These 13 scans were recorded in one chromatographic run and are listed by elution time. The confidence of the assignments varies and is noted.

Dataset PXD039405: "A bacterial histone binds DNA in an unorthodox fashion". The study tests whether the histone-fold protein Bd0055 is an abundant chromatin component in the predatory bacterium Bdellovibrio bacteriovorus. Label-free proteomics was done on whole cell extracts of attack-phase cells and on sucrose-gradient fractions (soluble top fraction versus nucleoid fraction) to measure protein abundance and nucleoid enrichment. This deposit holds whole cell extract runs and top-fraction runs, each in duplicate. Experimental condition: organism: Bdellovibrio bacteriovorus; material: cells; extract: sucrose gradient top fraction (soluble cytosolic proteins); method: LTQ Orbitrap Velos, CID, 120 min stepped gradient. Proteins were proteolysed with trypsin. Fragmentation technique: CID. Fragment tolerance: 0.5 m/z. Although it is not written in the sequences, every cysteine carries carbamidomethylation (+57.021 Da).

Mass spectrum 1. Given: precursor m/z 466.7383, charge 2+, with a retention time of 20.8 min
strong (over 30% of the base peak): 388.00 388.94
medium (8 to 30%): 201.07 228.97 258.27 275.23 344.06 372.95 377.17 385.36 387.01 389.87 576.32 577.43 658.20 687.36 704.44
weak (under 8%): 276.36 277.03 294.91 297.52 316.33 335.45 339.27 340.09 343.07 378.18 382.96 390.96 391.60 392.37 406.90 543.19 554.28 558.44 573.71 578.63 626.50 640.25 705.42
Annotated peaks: 275.23 = y(2), 576.32 = y(5), 704.44 = y(6), 658.20 = b(6), 228.97 = b(2), 201.07 = a(2), 577.43 = y(5) isotope, 258.27 = y(2)-NH3, 687.36 = y(6)-NH3, 340.09 = b(3)-NH3, 543.19 = b(5), 705.42 = y(6) isotope, 640.25 = b(6)-H2O, 339.27 = b(3)-H2O
Likeliest peptide: DLQEGDKK (65%); else none of these (35%)

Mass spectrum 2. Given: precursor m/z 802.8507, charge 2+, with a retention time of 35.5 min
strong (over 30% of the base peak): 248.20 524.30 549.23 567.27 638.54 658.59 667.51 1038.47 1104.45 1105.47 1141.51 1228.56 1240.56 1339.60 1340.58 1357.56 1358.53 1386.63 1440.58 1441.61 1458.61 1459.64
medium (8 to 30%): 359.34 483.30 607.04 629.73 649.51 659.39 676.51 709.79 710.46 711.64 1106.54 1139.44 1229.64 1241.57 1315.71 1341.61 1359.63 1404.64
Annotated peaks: none
Likeliest peptide: no reliable match

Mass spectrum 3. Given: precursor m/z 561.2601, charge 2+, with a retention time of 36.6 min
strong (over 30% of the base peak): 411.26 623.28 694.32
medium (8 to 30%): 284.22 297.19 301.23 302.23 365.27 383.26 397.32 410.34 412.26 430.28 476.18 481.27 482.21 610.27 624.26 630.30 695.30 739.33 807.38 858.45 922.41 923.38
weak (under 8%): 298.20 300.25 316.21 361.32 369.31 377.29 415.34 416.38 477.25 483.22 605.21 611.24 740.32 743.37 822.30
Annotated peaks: none
Likeliest peptide: no peptide assigned

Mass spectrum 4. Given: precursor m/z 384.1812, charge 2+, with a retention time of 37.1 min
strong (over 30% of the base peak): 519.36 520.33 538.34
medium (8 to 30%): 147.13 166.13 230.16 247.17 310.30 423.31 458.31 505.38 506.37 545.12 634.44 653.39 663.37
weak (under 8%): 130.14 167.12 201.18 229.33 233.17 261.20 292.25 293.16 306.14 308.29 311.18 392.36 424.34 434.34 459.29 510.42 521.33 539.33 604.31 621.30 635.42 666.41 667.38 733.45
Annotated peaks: none
Likeliest peptide: no confident match

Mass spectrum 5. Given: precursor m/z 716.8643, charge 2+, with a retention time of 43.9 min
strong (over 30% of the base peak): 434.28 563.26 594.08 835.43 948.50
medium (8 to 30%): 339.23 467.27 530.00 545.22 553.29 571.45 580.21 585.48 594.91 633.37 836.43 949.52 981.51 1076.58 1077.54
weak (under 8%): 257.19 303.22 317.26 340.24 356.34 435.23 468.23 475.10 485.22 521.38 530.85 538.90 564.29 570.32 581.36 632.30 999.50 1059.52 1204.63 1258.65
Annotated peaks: none
Likeliest peptide: unidentified

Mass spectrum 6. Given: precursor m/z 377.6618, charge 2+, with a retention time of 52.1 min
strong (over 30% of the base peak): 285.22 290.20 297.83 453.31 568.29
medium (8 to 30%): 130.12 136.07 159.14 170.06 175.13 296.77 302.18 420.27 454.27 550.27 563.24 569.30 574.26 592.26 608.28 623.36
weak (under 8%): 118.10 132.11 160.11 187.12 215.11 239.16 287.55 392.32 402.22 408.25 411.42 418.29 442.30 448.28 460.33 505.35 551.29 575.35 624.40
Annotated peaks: none
Likeliest peptide: unassigned

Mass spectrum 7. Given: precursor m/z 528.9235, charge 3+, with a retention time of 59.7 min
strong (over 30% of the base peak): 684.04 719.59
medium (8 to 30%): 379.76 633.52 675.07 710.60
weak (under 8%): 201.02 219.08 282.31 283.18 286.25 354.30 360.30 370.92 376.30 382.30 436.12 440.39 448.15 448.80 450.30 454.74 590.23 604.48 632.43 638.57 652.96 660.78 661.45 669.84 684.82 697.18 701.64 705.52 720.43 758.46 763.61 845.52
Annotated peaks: none
Likeliest peptide: no peptide assigned

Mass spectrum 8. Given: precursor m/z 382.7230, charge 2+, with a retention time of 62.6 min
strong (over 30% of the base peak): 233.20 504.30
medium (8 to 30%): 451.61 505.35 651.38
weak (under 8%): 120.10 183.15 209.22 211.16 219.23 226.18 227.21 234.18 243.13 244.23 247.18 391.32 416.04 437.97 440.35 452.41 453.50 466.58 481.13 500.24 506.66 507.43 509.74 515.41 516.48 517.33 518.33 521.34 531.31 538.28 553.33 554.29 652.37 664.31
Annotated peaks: none
Likeliest peptide: unknown

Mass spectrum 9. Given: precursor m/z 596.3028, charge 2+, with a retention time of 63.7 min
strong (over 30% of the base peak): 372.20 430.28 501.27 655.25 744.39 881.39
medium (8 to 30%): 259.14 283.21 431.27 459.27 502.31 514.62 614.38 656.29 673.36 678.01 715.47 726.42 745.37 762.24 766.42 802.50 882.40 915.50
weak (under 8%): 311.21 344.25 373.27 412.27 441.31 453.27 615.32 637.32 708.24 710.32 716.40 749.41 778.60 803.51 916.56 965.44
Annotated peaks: 430.28 = y(4), 501.27 = y(5), 372.20 = b(3)-H2O, 744.39 = b(7)-H2O, 715.47 = y(7), 802.50 = y(8), 614.38 = y(6), 673.36 = b(6)-H2O, 915.50 = y(9), 259.14 = b(2)-H2O, 431.27 = y(4) isotope, 459.27 = b(4)-H2O, 745.37 = b(7)-H2O isotope, 502.31 = y(5) isotope, 412.27 = y(4)-H2O, 373.27 = b(3)-H2O isotope, 716.40 = y(7) isotope, 803.51 = y(8) isotope, 615.32 = y(6) isotope, 916.56 = y(9) isotope
Likeliest peptide: EM(ox)LSTLAPEGK (98%)
Mods: oxidation on M2
Calculated monoisotopic mass: 1190.5853 Da
Intensity explained: 63%
Source protein: Phosphonates-binding protein (B9G79_03830, A0A1Z3N5L2)

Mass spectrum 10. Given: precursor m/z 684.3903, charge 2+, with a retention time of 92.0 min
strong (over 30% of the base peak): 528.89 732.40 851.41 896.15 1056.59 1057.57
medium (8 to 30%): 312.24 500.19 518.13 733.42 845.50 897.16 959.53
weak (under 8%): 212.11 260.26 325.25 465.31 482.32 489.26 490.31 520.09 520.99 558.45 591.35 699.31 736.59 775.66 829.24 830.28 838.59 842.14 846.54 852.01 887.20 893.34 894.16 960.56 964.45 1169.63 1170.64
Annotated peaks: 1056.59 = y(10), 528.89 = y(10)^2+, 1057.57 = y(10) isotope, 732.40 = y(7), 845.50 = y(8), 733.42 = y(7) isotope, 312.24 = b(3), 959.53 = y(9), 1169.63 = y(11), 846.54 = y(8) isotope, 558.45 = y(5)-H2O, 960.56 = y(9) isotope, 1170.64 = y(11) isotope, 489.26 = y(4)
Likeliest peptide: TPIPNLGVSNTVR (85%); else none of these (15%)
Mods: none
Calculated monoisotopic mass: 1366.7569 Da
Intensity explained: 56%
Source protein: Short-chain dehydrogenase (B9G79_15810, A0A1Z3NBT4)

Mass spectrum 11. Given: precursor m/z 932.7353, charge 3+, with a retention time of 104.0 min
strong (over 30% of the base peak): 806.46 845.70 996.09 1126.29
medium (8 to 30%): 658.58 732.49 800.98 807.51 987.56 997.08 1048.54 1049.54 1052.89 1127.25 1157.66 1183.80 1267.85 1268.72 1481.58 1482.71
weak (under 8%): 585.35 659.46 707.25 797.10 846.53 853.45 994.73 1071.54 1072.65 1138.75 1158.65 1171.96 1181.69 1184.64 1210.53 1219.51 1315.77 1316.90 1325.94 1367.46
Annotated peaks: 845.70 = y(23)^3+, 1126.29 = y(20)^2+, 806.46 = b(7), 996.09 = y(18)^2+, 1267.85 = y(23)^2+, 1183.80 = y(21)^2+, 807.51 = b(7) isotope, 1071.54 = y(9), 1072.65 = y(9) isotope
Likeliest peptide: FDPADPYSTSHYSTGVEMYDSQGNK (90%)
Mods: none
Calculated monoisotopic mass: 2795.1657 Da
Intensity explained: 48%
Source protein: Flagellar hook protein FlgE (flgE, Q6MHY9)

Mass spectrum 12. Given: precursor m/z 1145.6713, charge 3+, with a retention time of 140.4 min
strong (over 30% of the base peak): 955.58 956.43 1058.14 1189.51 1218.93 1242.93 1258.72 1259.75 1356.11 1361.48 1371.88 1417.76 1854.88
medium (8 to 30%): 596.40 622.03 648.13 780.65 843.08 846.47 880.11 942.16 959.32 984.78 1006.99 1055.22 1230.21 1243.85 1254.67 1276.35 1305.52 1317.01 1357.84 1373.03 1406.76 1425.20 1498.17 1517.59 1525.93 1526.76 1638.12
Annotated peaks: none
Likeliest peptide: not identified

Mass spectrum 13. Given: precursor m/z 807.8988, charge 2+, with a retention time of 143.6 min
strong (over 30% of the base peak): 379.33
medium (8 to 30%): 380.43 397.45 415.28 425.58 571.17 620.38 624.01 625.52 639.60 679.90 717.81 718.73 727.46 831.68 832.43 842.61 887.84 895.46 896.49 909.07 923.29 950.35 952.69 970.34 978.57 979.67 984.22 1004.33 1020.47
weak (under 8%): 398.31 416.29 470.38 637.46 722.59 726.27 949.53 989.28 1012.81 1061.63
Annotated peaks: none
Likeliest peptide: no peptide assigned